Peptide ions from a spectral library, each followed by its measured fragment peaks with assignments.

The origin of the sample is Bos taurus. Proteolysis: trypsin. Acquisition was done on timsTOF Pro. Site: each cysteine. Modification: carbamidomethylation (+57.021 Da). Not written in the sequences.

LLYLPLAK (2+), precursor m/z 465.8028
- [211.144:1.9] = internal LP
- [212.149:2.2]
- [218.151:10.7] = y2+
- [227.175:1.9] = b2+
- [246.140:1.3]
- [249.157:2.4] = internal LY-CO
- [249.165:1.4]
- [277.153:4.3] = internal LY
- [282.180:9.2] = internal PLA
- [284.189:2.0]
- [290.990:3.1]
- [300.194:1.8]
- [302.165:2.7]
- [305.095:1.1]
- [318.042:3.0]
- [324.213:3.8]
- [324.222:2.0]
- [331.228:7.4] = y3+
- [341.221:2.1]
- [345.216:2.4]
- [349.953:2.5]
- [349.962:1.3]
- [357.187:1.5]
- [365.765:2.2]
- [365.876:2.2]
- [372.229:3.6] = b3-H2O+
- [374.205:5.3] = internal YLP
- [375.132:1.7]
- [395.265:1.4] = internal LPLA
- [396.264:1.9]
- [410.282:2.7]
- [423.211:1.4]
- [427.249:2.4]
- [428.283:100.0] = y4+
- [428.308:1.2]
- [441.186:1.8]
- [442.305:1.7]
- [443.108:1.9]
- [445.237:4.5]
- [458.303:1.2]
- [459.289:1.2]
- [481.211:1.6]
- [486.278:1.4]
- [515.218:1.7]
- [523.361:2.4]
- [533.271:1.1]
- [541.365:6.9] = y5+
- [559.448:1.1]
- [560.147:1.2]
- [562.167:1.5]
- [591.271:1.5]
- [592.274:2.4]
- [608.378:1.7]
- [671.406:1.7]
- [674.445:1.1]
- [704.431:26.3] = y6+
- [705.538:1.6]
- [727.235:1.5]
- [817.517:6.5] = y7+
Probability correct: 99%

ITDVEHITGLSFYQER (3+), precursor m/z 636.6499
- [283.139:3.5]
- [297.049:4.8]
- [330.173:3.5]
- [333.184:4.5]
- [371.675:6.4] = y5++
- [384.161:5.3]
- [398.162:3.7]
- [408.398:4.6]
- [415.189:3.8] = y6++
- [429.388:5.1]
- [432.214:4.8] = y3+
- [441.238:4.2]
- [460.403:3.1]
- [464.191:3.5]
- [466.166:4.0]
- [471.726:3.3] = y7++
- [524.822:3.9]
- [526.288:6.2]
- [543.725:3.7]
- [546.942:3.6]
- [552.346:3.7]
- [555.355:3.7]
- [557.370:3.9]
- [561.429:3.4]
- [566.303:4.0]
- [576.295:3.4]
- [582.249:7.5]
- [595.275:16.7] = y4+
- [597.284:6.4]
- [597.370:4.7]
- [606.288:4.0]
- [631.312:6.1]
- [648.320:3.7] = b12-H2O++
- [667.331:3.3] = y11-NH3++
- [675.833:3.5] = y11++
- [676.800:4.1]
- [692.402:3.2]
- [695.332:22.2] = b6+
- [695.372:3.4]
- [697.241:4.1]
- [707.295:3.6]
- [712.354:3.4]
- [731.845:4.1] = y12-NH3++
- [735.334:4.6]
- [742.346:15.1] = y5+
- [743.355:19.9]
- [789.906:4.1] = y13++
- [796.376:8.7]
- [829.377:32.0] = y6+
- [848.911:6.0]
- [865.435:4.8]
- [888.927:3.2] = y15-H2O++
- [889.427:7.1] = y15-NH3++
- [942.459:7.2] = y7+
- [946.889:3.9]
- [966.485:31.3] = b9+
- [999.470:7.1] = y8+
- [1000.502:12.2]
- [1100.533:21.5] = y9+
- [1149.581:8.5]
- [1213.613:4.2] = y10+
- [1479.705:14.4] = y12+
- [1693.805:68.3] = y14+
- [1794.852:100.0] = y15+
Probability correct: 99%

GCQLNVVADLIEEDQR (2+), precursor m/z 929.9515
- [346.116:12.5] = b3+
- [384.167:2.5]
- [385.196:2.3]
- [398.165:2.3]
- [430.195:3.3]
- [441.244:2.8]
- [459.201:5.0] = b4+
- [475.172:7.9]
- [490.228:2.7]
- [520.227:2.1]
- [547.244:2.9] = y4+
- [556.215:5.8] = b5-NH3+
- [574.653:2.3]
- [582.252:10.7]
- [589.271:2.1]
- [590.214:2.0]
- [591.649:2.5]
- [601.270:3.8]
- [609.304:2.3]
- [614.276:2.6]
- [637.292:6.7]
- [641.270:2.9]
- [655.285:10.4] = b6-NH3+
- [672.314:19.8] = b6+
- [676.279:2.2] = y5+
- [677.287:2.6]
- [709.586:2.4]
- [722.322:2.3]
- [728.318:6.7]
- [742.306:2.4]
- [742.346:2.6]
- [771.381:2.1] = b7+
- [789.373:8.4] = y6+
- [796.502:2.4]
- [825.377:2.9]
- [837.952:2.5]
- [842.425:3.1] = b8+
- [843.398:2.6]
- [845.424:2.1]
- [851.389:2.5]
- [865.874:2.1]
- [890.892:5.3]
- [902.450:4.6] = y7+
- [957.443:3.7] = b9+
- [984.460:2.1]
- [988.480:5.2]
- [1017.482:6.0] = y8+
- [1088.521:13.9] = y9+
- [1089.492:2.5]
- [1130.513:2.2]
- [1132.594:8.1]
- [1133.613:5.0]
- [1161.586:2.3]
- [1187.582:31.5] = y10+
- [1226.574:6.0]
- [1233.642:4.2]
- [1233.677:2.1]
- [1286.664:5.1] = y11+
- [1747.762:10.1]
- [1780.850:100.0]
- [1843.831:4.0]
- [1857.960:14.0]
- [1858.879:19.9]
- [2780.355:7.1]
Probability correct: 99%